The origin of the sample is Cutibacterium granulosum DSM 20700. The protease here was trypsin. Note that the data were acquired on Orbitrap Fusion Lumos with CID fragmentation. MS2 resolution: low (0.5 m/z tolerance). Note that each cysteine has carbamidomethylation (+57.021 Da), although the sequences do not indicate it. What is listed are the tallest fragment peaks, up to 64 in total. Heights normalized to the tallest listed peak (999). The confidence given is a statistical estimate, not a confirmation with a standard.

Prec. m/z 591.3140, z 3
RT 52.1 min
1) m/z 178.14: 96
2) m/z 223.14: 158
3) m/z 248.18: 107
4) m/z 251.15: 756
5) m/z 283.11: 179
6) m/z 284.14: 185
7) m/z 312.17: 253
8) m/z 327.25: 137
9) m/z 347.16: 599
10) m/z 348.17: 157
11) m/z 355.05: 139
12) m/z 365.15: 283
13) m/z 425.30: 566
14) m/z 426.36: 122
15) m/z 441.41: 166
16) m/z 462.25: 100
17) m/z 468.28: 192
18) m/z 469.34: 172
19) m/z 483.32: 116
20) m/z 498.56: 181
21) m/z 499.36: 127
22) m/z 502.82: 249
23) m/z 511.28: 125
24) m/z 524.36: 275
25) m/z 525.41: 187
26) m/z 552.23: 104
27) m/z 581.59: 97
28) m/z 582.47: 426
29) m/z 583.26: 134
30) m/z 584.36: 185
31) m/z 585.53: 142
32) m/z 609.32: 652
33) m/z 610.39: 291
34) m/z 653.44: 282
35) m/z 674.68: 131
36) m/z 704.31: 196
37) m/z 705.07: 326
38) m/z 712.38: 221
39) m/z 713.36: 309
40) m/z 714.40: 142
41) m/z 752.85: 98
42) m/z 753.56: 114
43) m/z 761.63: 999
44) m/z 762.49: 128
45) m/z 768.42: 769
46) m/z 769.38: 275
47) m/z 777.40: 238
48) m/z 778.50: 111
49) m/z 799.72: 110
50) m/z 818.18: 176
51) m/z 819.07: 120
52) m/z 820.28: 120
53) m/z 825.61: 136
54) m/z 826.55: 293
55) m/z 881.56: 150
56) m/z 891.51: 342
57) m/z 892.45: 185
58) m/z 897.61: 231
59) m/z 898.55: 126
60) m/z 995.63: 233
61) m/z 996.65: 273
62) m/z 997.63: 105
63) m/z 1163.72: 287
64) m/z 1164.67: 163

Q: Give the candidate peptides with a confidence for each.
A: HLNPFPANLDEVLHR (near certain, 99%)

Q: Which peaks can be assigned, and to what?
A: {"312.17": "y2", "425.30": "y3", "524.36": "y4", "653.44": "y5", "768.42": "y6", "881.56": "y7", "441.41": "y7++", "995.63": "y8", "498.56": "y8++", "1163.72": "y10", "582.47": "y10++", "704.31": "y12++", "761.63": "y13++", "818.18": "y14++", "251.15": "b2", "365.15": "b3", "462.25": "b4", "609.32": "b5", "777.40": "b7", "891.51": "b8", "502.82": "b9++", "674.68": "b12++", "799.72": "b14++", "347.16": "b3-H2O", "223.14": "a2", "426.36": "y3 iso1", "610.39": "b5 iso1", "769.38": "y6 iso1", "778.50": "b7 iso1", "892.45": "b8 iso1", "1164.67": "y10 iso1"}

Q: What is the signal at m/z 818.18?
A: Peak m/z 818.18 -> y14++: the last 14 residues (LNPFPANLDEVLHR), charge 2+.

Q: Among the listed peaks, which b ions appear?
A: b2, b3, b4, b5, b7, b8, b9, b12 and b14.

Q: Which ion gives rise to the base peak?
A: The identity of the m/z 761.63 peak is y13++: the last 13 residues (NPFPANLDEVLHR), charge 2+.